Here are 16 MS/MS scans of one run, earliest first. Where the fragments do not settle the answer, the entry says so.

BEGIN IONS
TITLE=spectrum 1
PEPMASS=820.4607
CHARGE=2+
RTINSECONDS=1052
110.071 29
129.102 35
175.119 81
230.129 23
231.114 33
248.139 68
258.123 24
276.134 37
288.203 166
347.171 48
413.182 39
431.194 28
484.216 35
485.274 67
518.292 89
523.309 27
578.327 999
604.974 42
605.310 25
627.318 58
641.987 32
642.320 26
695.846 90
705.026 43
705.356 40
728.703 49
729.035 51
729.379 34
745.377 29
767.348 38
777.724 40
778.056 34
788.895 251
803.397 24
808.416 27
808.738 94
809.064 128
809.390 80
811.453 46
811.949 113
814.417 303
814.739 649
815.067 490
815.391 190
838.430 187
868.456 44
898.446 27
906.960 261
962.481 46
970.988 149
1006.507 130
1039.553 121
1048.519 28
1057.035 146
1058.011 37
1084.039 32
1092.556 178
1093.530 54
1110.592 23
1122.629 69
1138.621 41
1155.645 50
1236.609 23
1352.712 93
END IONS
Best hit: AGKIDPVIGRDTEIR
Estimated confidence: 0.90
Other possibilities: none in contention
Modified residues: none | Chemical formula: C70H122N22O23 | Cleavages seen: 4 of 14 | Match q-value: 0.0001 | Species: Akkermansia muciniphila
Marked peaks:
175.119 → y1
288.203 → y2
485.274 → b5
518.292 → y4
578.327 → y10^2
811.453 → precursor-H2O^2
811.949 → precursor-NH3^2
1122.629 → b11
1138.621 → y10-NH3
1155.645 → y10
1352.712 → b13

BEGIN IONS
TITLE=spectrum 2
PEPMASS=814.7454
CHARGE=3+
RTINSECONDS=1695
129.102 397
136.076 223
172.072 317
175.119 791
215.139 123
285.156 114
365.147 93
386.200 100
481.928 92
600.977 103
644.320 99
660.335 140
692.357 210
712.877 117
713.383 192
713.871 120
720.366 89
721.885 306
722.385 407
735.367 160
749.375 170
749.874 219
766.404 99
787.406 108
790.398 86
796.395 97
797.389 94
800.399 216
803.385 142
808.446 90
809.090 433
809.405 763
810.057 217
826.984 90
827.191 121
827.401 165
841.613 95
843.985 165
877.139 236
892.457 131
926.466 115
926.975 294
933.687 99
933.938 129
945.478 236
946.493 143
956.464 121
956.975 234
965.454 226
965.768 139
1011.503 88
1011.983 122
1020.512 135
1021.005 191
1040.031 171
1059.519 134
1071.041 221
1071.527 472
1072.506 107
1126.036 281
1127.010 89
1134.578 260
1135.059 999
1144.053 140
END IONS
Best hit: GNITQEELDRARNPILNSMDR
Estimated confidence: 0.90
Other possibilities: none in contention
Modified residues: none | Chemical formula: C99H168N34O36S | Cleavages seen: 8 of 20 | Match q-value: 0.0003 | Species: Akkermansia muciniphila
Marked peaks:
172.072 → b2
175.119 → y1
285.156 → b3
386.200 → b4
692.357 → b12^2
712.877 → y12-H2O^2
713.383 → y12-NH3^2
721.885 → y12^2
722.385 → y12^2 isotope
749.375 → b13^2
749.874 → b13^2 isotope
945.478 → y8
956.464 → y16-NH3^2
1011.503 → b18^2
1020.512 → y17-NH3^2
1021.005 → y17-NH3^2 isotope
1059.519 → y9
1071.041 → y18-NH3^2
1126.036 → b20-NH3^2

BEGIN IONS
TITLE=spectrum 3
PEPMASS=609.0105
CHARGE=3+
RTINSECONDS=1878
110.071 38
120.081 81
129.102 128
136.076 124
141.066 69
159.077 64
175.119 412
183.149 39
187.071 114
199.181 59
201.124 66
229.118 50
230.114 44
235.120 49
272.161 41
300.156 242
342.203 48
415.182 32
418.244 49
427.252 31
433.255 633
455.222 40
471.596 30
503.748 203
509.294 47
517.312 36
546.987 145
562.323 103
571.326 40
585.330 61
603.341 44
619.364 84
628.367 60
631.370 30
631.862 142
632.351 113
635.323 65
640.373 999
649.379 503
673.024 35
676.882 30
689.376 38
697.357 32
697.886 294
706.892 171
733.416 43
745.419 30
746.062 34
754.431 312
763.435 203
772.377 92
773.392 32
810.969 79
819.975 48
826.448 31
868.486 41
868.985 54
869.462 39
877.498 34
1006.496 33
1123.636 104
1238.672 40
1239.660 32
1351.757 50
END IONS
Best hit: ADILDPALLRPGRFDR
Estimated confidence: 0.90
Other possibilities: none in contention
Modified residues: none | Chemical formula: C81H133N25O23 | Cleavages seen: 6 of 15 | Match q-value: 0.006 | Species: Akkermansia muciniphila
Marked peaks:
120.081 → immonium F
159.077 → a2
175.119 → y1
187.071 → b2
201.124 → int(DI-CO)
229.118 → int(DI)
272.161 → a3
300.156 → b3
342.203 → int(DIL)
509.294 → y13^3
546.987 → y14^3
585.330 → y15^3
640.373 → y11-H2O^2
649.379 → y11^2
697.886 → y12-H2O^2
706.892 → y12^2
754.431 → y13-H2O^2
763.435 → y13^2
810.969 → y14-H2O^2
819.975 → y14^2
868.486 → y15-H2O^2
868.985 → y15-H2O^2 isotope
877.498 → y15^2

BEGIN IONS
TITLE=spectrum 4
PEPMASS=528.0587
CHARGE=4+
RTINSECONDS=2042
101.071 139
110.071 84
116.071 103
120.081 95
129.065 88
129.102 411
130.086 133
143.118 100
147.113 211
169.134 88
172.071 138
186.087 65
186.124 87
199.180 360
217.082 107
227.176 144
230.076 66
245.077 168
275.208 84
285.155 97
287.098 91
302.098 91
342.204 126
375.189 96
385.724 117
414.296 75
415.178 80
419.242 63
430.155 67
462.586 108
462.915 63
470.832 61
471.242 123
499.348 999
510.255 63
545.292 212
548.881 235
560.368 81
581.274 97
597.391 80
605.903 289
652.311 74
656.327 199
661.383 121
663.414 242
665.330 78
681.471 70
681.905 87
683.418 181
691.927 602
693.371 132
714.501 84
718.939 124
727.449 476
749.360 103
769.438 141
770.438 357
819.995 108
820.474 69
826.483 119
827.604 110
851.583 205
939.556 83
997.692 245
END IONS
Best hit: LLDEGQAGDNVGLLLRGLKK
Estimated confidence: 0.99
Other possibilities: none in contention
Modified residues: none | Chemical formula: C92H161N27O29 | Cleavages seen: 14 of 19 | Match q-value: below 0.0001 | Species: Akkermansia muciniphila
Marked peaks:
101.071 → immonium Q
129.065 → int(AG)
129.102 → y1-H2O
130.086 → y1-NH3
147.113 → y1
186.087 → int(GQ)
199.180 → a2
217.082 → int(DE-CO)
227.176 → b2
230.076 → int(DN)
245.077 → int(DE)
275.208 → y2
287.098 → int(GDN)
302.098 → int(DEG)
342.204 → b3
414.296 → y7^2
430.155 → int(DEGQ)
470.832 → y8^2
471.242 → b4
499.348 → y9^2
510.255 → b5-H2O
548.881 → y10^2
597.391 → y11-NH3^2
605.903 → y11^2
656.327 → b6
663.414 → y12^2
683.418 → y13-NH3^2
691.927 → y13^2
714.501 → y6
718.939 → y14-NH3^2
727.449 → y14^2
819.995 → y16^2
997.692 → y9

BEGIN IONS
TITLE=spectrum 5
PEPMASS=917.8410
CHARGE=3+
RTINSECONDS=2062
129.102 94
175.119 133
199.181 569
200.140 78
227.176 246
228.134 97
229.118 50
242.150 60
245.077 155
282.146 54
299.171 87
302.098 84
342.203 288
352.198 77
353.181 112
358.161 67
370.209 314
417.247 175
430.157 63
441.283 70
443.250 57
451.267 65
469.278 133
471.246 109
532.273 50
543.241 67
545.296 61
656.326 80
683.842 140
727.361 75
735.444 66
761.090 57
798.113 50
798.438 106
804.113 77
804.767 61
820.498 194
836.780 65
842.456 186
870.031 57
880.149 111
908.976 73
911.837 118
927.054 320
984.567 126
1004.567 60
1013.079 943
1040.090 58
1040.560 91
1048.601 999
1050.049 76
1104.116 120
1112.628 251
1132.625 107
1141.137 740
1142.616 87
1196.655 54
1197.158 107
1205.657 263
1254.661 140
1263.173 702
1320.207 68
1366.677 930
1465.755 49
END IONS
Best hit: LLDEGQAGDNVGLLLRGLKKEDIER
Estimated confidence: 0.99
Other possibilities: none in contention
Modified residues: none | Chemical formula: C118H203N35O40 | Cleavages seen: 15 of 24 | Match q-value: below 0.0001 | Species: Akkermansia muciniphila
Marked peaks:
175.119 → y1
199.181 → a2
227.176 → b2
229.118 → int(LD)
245.077 → int(DE)
302.098 → int(DEG)
342.203 → b3
358.161 → int(LDE)
417.247 → y3
430.157 → int(DEGQ)
443.250 → a4
471.246 → b4
532.273 → y4
656.326 → b6
727.361 → b7
735.444 → y12^2
804.113 → y22^3
820.498 → y14^2
842.456 → y23^3
870.031 → y15^2
880.149 → y24^3
911.837 → precursor-H2O^3
927.054 → y16^2
984.567 → y17^2
1004.567 → y18-NH3^2
1013.079 → y18^2
1040.090 → y19-NH3^2
1048.601 → y19^2
1104.116 → y20-NH3^2
1112.628 → y20^2
1132.625 → y21-NH3^2
1141.137 → y21^2
1196.655 → y22-H2O^2
1197.158 → y22-H2O^2 isotope
1205.657 → y22^2
1254.661 → y23-NH3^2
1263.173 → y23^2
Looks chimeric with: QVAAVPGTAFGASGEGFLR/2 at m/z 917.98, with b2 228.134, b3 299.171, b4 370.209, b5 469.278, y14 1366.677

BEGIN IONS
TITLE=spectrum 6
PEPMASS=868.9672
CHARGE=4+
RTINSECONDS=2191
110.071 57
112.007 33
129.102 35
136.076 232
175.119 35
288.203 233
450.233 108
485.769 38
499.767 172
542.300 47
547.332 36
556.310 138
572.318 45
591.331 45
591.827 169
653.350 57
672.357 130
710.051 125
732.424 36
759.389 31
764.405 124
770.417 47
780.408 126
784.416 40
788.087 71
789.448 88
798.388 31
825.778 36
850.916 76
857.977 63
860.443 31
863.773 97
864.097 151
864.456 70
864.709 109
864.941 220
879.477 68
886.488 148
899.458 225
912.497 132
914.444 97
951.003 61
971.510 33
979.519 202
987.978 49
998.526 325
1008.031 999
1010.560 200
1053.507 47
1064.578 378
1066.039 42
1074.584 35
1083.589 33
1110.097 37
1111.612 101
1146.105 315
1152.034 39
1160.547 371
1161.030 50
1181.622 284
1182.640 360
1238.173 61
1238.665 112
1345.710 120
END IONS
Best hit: VRLTNGEEVIAYIGGEGHNLQEHSIVLVRGGR
Estimated confidence: 0.90
Other possibilities: none in contention
Modified residues: none | Chemical formula: C150H246N48O47 | Cleavages seen: 15 of 31 | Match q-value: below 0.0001 | Species: Akkermansia muciniphila
Marked peaks:
110.071 → immonium H
136.076 → immonium Y
175.119 → y1
450.233 → b8^2
499.767 → b9^2
547.332 → y10^2
556.310 → b10^2
572.318 → y15^3
591.331 → y16^3
591.827 → b11^2
653.350 → y18^3
672.357 → y19^3
710.051 → y20^3
732.424 → y13^2
764.405 → y21^3
770.417 → b7
788.087 → y22^3
789.448 → y14^2
825.778 → y23^3
857.977 → y15^2
864.456 → precursor-H2O^4
864.709 → precursor-NH3^4
886.488 → y16^2
899.458 → b8
951.003 → y17^2
979.519 → y18^2
998.526 → b9
1008.031 → y19^2
1064.578 → y20^2
1111.612 → b10
1146.105 → y21^2
1181.622 → y22^2
1182.640 → b11
1238.173 → y23^2
1238.665 → y23^2 isotope
1345.710 → b12

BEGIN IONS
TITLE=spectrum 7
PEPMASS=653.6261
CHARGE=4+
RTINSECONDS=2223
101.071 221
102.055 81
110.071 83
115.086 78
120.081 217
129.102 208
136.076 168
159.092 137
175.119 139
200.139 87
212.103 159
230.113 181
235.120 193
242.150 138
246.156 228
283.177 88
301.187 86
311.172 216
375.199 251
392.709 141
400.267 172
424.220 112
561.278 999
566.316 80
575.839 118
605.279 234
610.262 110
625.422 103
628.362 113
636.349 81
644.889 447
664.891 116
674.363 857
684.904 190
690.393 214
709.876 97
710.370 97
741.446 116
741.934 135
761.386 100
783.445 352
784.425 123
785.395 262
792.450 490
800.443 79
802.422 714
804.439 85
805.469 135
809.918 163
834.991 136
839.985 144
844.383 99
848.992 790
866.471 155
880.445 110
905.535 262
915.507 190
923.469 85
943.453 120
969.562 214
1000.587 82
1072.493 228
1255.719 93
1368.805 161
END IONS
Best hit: AASVPLDKKHPLAPGTLLQLWEAR
Estimated confidence: 0.45
Other possibilities: AASVPLDKKHPLAPGTLLQIWEAR (confidence 0.45)
I/L variants: identical fragment masses.
Marked peaks (best match):
101.071 → immonium Q
102.055 → immonium E
110.071 → immonium H
115.086 → a2
159.092 → immonium W
175.119 → y1
212.103 → b3-H2O
230.113 → b3
235.120 → int(HP)
242.150 → int(LQ)
246.156 → y2
311.172 → b4-H2O
375.199 → y3
392.709 → y6-H2O^2
561.278 → y4
664.891 → b13^2
674.363 → y5
783.445 → b16-H2O^2
785.395 → y6-NH3
792.450 → b16^2
802.422 → y6
839.985 → b17-H2O^2
848.992 → b17^2
905.535 → b18^2
915.507 → y7
969.562 → b19^2

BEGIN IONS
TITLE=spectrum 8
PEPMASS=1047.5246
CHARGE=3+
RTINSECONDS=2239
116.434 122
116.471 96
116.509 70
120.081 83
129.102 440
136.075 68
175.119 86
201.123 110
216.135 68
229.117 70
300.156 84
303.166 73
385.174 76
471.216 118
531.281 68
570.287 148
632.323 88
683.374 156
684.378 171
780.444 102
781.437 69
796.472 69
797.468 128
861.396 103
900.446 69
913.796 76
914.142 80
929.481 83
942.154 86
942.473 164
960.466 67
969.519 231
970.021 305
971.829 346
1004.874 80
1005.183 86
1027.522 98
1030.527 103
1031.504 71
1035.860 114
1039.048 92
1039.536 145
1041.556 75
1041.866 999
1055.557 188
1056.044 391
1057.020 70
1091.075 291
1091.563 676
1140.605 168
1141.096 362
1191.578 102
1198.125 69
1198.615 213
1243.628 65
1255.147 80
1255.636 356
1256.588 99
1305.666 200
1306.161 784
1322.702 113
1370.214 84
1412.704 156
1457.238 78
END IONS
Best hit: EVSSKTNDVAGDGTTTATVLAESIYREGLR
Estimated confidence: 0.90
Other possibilities: none in contention
Modified residues: none | Chemical formula: C131H218N38O51 | Cleavages seen: 9 of 29 | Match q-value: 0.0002 | Species: Akkermansia muciniphila
Marked peaks:
136.075 → immonium Y
175.119 → y1
201.123 → a2
229.117 → b2
300.156 → int(EGL)
303.166 → int(SSK)
385.174 → b4-H2O
531.281 → b5
632.323 → b6
780.444 → y14-H2O^2
861.396 → b8
960.466 → b9
969.519 → y18^2
970.021 → y18^2 isotope
1031.504 → b10
1041.866 → precursor-NH3^3
1055.557 → y20^2
1091.075 → y21^2
1140.605 → y22^2
1198.125 → y23^2
1255.147 → y24^2
1305.666 → y25^2

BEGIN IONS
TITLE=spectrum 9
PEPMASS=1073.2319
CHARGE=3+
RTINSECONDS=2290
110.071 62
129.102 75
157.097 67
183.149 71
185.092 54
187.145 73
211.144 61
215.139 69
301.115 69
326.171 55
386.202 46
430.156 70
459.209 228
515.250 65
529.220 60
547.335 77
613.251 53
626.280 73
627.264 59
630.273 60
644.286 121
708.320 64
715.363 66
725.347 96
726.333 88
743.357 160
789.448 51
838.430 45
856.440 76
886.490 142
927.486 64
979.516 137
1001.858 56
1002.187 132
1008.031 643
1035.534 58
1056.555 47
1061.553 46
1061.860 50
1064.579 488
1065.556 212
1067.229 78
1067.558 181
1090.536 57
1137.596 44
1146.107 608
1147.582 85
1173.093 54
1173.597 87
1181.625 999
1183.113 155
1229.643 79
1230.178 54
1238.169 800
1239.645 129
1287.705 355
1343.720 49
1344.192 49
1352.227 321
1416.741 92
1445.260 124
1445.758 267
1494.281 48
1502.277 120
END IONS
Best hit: LTNGEEVIAYIGGEGHNLQEHSIVLVRGGR
Estimated confidence: 0.90
Other possibilities: none in contention
Modified residues: none | Chemical formula: C139H225N43O45 | Cleavages seen: 15 of 29 | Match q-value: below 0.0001 | Species: Akkermansia muciniphila
Marked peaks:
110.071 → immonium H
187.145 → a2
215.139 → b2
301.115 → int(NGE)
386.202 → b4
430.156 → int(NGEE)
515.250 → b5
547.335 → y10^2
626.280 → b6-H2O
627.264 → b6-NH3
644.286 → b6
715.363 → a7
725.347 → b7-H2O
726.333 → b7-NH3
743.357 → b7
789.448 → y14^2
838.430 → b8-H2O
856.440 → b8
886.490 → y16^2
927.486 → b9
979.516 → y18^2
1001.858 → y28^3
1002.187 → y28^3 isotope
1008.031 → y19^2
1035.534 → y29^3
1064.579 → y20^2
1067.229 → precursor-H2O^3
1067.558 → precursor-NH3^3
1090.536 → b10
1137.596 → y21-NH3^2
1146.107 → y21^2
1173.093 → y22-NH3^2
1173.597 → y22-NH3^2 isotope
1181.625 → y22^2
1229.643 → y23-NH3^2
1238.169 → y23^2
1287.705 → y24^2
1343.720 → y25-NH3^2
1352.227 → y25^2
1416.741 → y26^2
1445.260 → y27^2
1445.758 → y27^2 isotope
1502.277 → y28^2

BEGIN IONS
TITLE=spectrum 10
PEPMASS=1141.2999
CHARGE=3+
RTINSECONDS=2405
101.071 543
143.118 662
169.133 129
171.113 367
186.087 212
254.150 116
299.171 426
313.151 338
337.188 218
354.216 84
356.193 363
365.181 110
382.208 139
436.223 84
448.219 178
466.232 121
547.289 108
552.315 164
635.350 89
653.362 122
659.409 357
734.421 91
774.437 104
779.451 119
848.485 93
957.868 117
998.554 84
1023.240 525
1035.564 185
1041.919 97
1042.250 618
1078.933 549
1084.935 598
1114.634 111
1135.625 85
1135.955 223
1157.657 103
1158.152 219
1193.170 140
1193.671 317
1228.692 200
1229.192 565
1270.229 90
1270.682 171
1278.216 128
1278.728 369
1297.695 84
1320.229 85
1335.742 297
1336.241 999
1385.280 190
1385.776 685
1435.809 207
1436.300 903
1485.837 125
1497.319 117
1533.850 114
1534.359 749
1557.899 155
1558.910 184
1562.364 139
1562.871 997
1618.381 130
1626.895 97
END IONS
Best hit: AVQGPVTVDVAASYLQKHPNAKFLLDKGAASLL
Estimated confidence: 0.90
Other possibilities: none in contention
Modified residues: none | Chemical formula: C156H253N41O45 | Cleavages seen: 13 of 32 | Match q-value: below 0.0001 | Species: Akkermansia muciniphila
Marked peaks:
101.071 → immonium Q
143.118 → a2
171.113 → b2
254.150 → int(GPV)
299.171 → b3
356.193 → b4
382.208 → int(VQGP)
436.223 → b5-NH3
552.315 → b6
635.350 → b7-H2O
653.362 → b7
659.409 → y7
734.421 → b8-H2O
774.437 → y8
779.451 → y15^2
1041.919 → y30^3
1135.625 → precursor-NH3^3
1135.955 → precursor-NH3^3 isotope
1157.657 → y21^2
1158.152 → y21^2 isotope
1193.170 → y22^2
1193.671 → y22^2 isotope
1228.692 → y23^2
1229.192 → y23^2 isotope
1278.216 → y24^2
1278.728 → y24^2 isotope
1335.742 → y25^2
1385.280 → y26^2
1533.850 → y29^2
1557.899 → y15
1558.910 → y15 isotope
1562.364 → y30^2

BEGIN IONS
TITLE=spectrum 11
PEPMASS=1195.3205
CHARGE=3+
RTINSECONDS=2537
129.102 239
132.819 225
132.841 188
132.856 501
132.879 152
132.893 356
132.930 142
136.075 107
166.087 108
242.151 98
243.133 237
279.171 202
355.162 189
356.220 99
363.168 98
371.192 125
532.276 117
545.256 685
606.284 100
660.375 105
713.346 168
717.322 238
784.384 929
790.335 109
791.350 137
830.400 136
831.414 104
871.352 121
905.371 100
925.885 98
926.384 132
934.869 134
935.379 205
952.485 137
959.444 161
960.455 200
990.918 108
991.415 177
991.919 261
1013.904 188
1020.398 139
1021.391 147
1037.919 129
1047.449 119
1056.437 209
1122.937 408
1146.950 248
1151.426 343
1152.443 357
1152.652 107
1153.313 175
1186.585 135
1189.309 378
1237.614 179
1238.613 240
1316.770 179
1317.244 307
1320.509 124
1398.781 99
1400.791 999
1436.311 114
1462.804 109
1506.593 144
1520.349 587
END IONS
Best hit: KSEEAPAAPAPKPDDVVLLEQIRDILQKQADAK
Estimated confidence: 0.60
Other possibilities: none in contention
Marked peaks:
129.102 → y1-H2O
356.220 → int(LLE)
371.192 → int(LEQ)
532.276 → y5
545.256 → b5
660.375 → y6
713.346 → b7
784.384 → b8
952.485 → b10
1189.309 → precursor-H2O^3
1316.770 → y23^2
1398.781 → y12
1400.791 → y25^2
1436.311 → y26^2
1462.804 → b27^2
1520.349 → y28^2

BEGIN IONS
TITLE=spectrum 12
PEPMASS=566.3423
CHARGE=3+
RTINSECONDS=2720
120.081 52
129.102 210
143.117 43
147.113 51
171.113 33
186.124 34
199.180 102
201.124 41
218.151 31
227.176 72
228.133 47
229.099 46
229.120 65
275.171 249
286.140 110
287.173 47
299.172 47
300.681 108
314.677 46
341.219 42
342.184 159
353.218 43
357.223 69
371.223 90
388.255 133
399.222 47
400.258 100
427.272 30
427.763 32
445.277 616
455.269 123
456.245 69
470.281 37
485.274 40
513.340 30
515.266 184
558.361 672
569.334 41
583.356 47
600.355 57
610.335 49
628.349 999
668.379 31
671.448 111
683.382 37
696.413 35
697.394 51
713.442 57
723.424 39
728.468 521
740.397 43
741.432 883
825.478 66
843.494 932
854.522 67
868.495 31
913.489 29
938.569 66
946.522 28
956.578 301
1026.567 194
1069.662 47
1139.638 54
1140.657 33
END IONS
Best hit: TGKPMILLDGLLGIGAK
Estimated confidence: 0.99
Other possibilities: none in contention
Modified residues: none | Chemical formula: C77H137N19O21S | Cleavages seen: 13 of 16 | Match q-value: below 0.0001 | Species: Akkermansia muciniphila
Marked peaks:
129.102 → y1-H2O
143.117 → int(GL-CO)
147.113 → y1
171.113 → int(GL)
186.124 → int(GK)
199.180 → int(IL-CO)
201.124 → y2-NH3
218.151 → y2
227.176 → int(IL)
228.133 → int(GIG)
229.099 → int(PM)
229.120 → int(LD)
275.171 → y3
286.140 → int(LDG)
287.173 → b3
299.172 → int(GIGA)
314.677 → b6^2
341.219 → int(GLLG)
342.184 → int(PMI)
371.223 → b7^2
388.255 → y4
399.222 → int(LLDG)
427.763 → b8^2
445.277 → y5
455.269 → int(PMIL)
470.281 → y10-NH3^2
485.274 → b9^2
515.266 → b5
558.361 → y6
600.355 → a6
610.335 → b6-H2O
628.349 → b6
671.448 → y7
683.382 → int(PMILLD)
713.442 → a7
723.424 → b7-H2O
728.468 → y8
741.432 → b7
825.478 → y9-H2O
843.494 → y9
854.522 → b8
938.569 → y10-H2O
956.578 → y10
1026.567 → b10
1069.662 → y11

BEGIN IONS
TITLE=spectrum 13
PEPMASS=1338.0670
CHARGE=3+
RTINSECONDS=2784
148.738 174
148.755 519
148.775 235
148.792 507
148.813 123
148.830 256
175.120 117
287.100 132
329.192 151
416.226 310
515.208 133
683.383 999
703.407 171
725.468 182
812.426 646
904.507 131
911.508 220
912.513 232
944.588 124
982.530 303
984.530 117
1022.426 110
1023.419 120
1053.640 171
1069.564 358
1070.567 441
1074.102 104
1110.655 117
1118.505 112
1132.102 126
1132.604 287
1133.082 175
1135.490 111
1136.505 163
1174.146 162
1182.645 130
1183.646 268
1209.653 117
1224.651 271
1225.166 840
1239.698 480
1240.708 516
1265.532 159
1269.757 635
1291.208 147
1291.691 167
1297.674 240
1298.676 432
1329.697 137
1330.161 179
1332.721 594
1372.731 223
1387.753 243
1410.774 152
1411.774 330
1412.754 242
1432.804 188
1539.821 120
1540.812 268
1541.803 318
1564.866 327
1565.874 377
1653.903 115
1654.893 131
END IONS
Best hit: SLLGRVVNTLGEPIDGKGPIEAEAYYPVEKIASGIISR
Estimated confidence: 0.90
Other possibilities: none in contention
Modified residues: none | Chemical formula: C180H295N47O56 | Cleavages seen: 11 of 37 | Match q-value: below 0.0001 | Species: Akkermansia muciniphila
Marked peaks:
175.120 → y1
703.407 → y7
725.468 → b7
944.588 → y9
1053.640 → b10
1110.655 → b11
1132.102 → y21^2
1132.604 → y21^2 isotope
1224.651 → y23^2
1239.698 → b12
1240.708 → b12 isotope
1269.757 → y12
1329.697 → y25-H2O^2
1432.804 → y13
1564.866 → b15
1565.874 → b15 isotope
Looks chimeric with: NGDLDYTDQLELDLSAVEPAVSGPR/2 at m/z 1337.64, with b3 287.100, y3 329.192, y4 416.226, b5 515.208, y7 683.383, y8 812.426, y10 982.530, y11 1069.564, b10 1135.490, y12 1182.645, y13 1297.674

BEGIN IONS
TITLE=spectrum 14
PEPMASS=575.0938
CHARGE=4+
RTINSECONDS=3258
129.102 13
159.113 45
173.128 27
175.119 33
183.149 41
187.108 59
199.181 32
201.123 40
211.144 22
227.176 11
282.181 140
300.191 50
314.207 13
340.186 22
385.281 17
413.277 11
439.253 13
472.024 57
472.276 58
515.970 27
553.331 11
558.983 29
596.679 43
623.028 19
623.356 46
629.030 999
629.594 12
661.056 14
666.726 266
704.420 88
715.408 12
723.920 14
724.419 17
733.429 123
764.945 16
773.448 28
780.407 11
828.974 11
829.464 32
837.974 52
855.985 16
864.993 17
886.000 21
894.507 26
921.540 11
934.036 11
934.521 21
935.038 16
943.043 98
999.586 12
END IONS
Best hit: VSILPLEVIVRNIAAGSFSRR
Estimated confidence: 0.99
Other possibilities: none in contention
Modified residues: none | Chemical formula: C103H177N31O28 | Cleavages seen: 10 of 20 | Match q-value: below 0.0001 | Species: Akkermansia muciniphila
Marked peaks:
159.113 → a2
173.128 → int(SI-CO)
175.119 → y1
183.149 → int(LP-CO)
187.108 → b2
199.181 → int(IL-CO)
201.123 → int(SI)
211.144 → int(LP)
227.176 → int(IL)
282.181 → b3-H2O
300.191 → b3
314.207 → int(SIL)
340.186 → int(PLE)
385.281 → a4
413.277 → b4
439.253 → int(PLEV)
515.970 → y14^3
558.983 → y15^3
596.679 → y16^3
629.030 → y17^3
666.726 → y18^3
704.420 → y19^3
715.408 → y13-NH3^2
723.920 → y13^2
724.419 → y13^2 isotope
733.429 → y20^3
764.945 → y14-NH3^2
773.448 → y14^2
780.407 → y7
828.974 → y15-H2O^2
829.464 → y15-NH3^2
837.974 → y15^2
886.000 → y16-NH3^2
894.507 → y16^2
934.036 → y17-H2O^2
934.521 → y17-NH3^2
943.043 → y17^2
999.586 → y18^2

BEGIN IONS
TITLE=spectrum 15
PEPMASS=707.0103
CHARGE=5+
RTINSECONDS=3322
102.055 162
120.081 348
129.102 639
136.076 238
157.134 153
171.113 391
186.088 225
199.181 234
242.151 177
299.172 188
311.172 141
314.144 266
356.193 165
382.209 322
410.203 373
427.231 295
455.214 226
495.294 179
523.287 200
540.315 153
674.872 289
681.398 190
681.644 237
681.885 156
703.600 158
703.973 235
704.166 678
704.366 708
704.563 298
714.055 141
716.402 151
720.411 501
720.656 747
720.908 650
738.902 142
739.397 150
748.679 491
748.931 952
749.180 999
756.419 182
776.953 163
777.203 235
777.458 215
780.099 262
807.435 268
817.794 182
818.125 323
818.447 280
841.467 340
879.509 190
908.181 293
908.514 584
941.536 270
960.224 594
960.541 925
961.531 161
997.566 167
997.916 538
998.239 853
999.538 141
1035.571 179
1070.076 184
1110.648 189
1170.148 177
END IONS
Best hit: LGANAILGVSLALAKAAAAQLHQPLYRYLGGPNAK
Estimated confidence: 0.90
Other possibilities: none in contention
Modified residues: none | Chemical formula: C161H264N46O43 | Cleavages seen: 14 of 34 | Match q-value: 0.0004 | Species: Akkermansia muciniphila
Marked peaks:
129.102 → y1-H2O
136.076 → immonium Y
171.113 → b2
242.151 → b3
299.172 → int(NAI)
314.144 → int(GANA)
356.193 → b4
410.203 → b5-NH3
427.231 → b5
523.287 → b6-NH3
540.315 → b6
674.872 → y12^2
703.600 → precursor-NH3^5
738.902 → y13^2
756.419 → y21^3
780.099 → y22^3
807.435 → y14^2
817.794 → y23^3
818.125 → y23^3 isotope
841.467 → y24^3
908.181 → y26^3
908.514 → y26^3 isotope
1070.076 → y20^2

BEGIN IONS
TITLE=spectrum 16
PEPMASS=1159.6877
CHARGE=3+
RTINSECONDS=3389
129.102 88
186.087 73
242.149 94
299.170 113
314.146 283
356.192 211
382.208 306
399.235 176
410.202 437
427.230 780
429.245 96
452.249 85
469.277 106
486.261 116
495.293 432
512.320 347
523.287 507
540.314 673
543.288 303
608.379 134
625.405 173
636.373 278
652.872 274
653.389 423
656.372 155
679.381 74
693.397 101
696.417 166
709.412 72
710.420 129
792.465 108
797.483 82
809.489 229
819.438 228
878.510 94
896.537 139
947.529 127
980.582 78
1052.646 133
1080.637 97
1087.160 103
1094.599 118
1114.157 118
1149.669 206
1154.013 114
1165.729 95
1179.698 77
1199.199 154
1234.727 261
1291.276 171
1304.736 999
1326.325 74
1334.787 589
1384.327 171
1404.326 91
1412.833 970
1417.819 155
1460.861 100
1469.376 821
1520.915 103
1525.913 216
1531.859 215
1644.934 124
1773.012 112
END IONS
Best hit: LGANAILGVSLAVAKAAAIQLNLPLFKYLGGPNAK
Estimated confidence: 0.99
Other possibilities: none in contention
Modified residues: none | Chemical formula: C162H270N42O42 | Cleavages seen: 25 of 34 | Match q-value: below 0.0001
Marked peaks:
129.102 → y1-H2O
186.087 → int(AN)
242.149 → b3
299.170 → int(NAI)
314.146 → int(GANA)
356.192 → b4
399.235 → a5
410.202 → b5-NH3
427.230 → b5
429.245 → y4
469.277 → int(IQLN)
486.261 → y5
512.320 → a6
523.287 → b6-NH3
540.314 → b6
543.288 → y6
625.405 → a7
636.373 → b7-NH3
652.872 → y12^2
653.389 → b7
656.372 → y7
693.397 → b8-NH3
709.412 → y13^2
710.420 → b8
792.465 → b9-NH3
809.489 → b9
819.438 → y8
878.510 → b10-H2O
947.529 → y9
1052.646 → a12
1080.637 → b12
1087.160 → b23^2
1094.599 → y10
1114.157 → y21^2
1149.669 → y22^2
1154.013 → precursor-NH3^3
1179.698 → b13
1199.199 → y23^2
1234.727 → y24^2
1291.276 → y25^2
1304.736 → y12
1334.787 → y26^2
1384.327 → y27^2
1404.326 → y28-NH3^2
1412.833 → y28^2
1417.819 → y13
1460.861 → y29-NH3^2
1469.376 → y29^2
1520.915 → b17
1525.913 → y30^2
1531.859 → y14
1644.934 → y15
1773.012 → y16

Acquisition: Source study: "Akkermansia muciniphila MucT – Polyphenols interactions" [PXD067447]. The specimen is from Akkermansia muciniphila ATCC BAA-835. Sample details: strain: MucT (ATCC BAA-835); material: cells; medium: basal medium; treatment: vehicle control; time: 12 h. The proteins had been digested by trypsin. Spectra were acquired by HCD fragmentation; the instrument was Orbitrap Exploris 480.